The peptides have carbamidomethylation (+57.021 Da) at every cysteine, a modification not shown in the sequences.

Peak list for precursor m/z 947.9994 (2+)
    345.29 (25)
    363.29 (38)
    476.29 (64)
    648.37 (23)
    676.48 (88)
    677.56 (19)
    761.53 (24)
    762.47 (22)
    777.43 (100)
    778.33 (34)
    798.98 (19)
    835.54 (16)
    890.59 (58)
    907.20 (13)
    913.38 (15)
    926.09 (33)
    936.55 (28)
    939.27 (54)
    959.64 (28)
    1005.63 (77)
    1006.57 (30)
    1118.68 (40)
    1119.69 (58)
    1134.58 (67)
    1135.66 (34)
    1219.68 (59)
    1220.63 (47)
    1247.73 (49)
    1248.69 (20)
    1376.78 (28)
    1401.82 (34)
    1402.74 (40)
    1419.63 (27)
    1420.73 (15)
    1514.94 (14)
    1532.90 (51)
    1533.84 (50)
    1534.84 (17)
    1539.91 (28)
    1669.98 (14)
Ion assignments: 345.29: y3-H2O, 363.29: y3, 476.29: y4, 648.37: b5, 676.48: y6, 677.56: y6 M+1, 761.53: b6, 777.43: y7, 778.33: y7 M+1, 890.59: y8, 939.27: precursor-H2O²⁺, 1005.63: y9, 1006.57: y9 M+1, 1118.68: b9, 1134.58: y10, 1135.66: y10 M+1, 1219.68: b10, 1220.63: b10 M+1, 1247.73: y11, 1248.69: y11 M+1, 1376.78: y12, 1401.82: b12-H2O, 1514.94: b13-H2O, 1532.90: b13, 1533.84: b13 M+1, 1539.91: y13
Peptide candidates:
  LIEYEIEDITSIIESK, firm
Molecular formula: C85H139N17O31; Calculated mass: 1893.9823 Da; Mass error: +1.0 ppm; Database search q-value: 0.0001; Measured neutral mass: 1893.984 Da

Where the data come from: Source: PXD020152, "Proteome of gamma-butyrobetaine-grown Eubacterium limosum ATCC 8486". Sample: Eubacterium limosum. The sample: strain: ATCC 8486; genome: CP019962.1; material: cells; treatment: gamma-butyrobetaine as growth substrate; dose: 50 mM; medium: defined anaerobic low salt medium. The protein sample was treated with trypsin for digestion. MS used: Orbitrap Fusion. Low-resolution MS/MS; allow 0.5 m/z on fragment masses.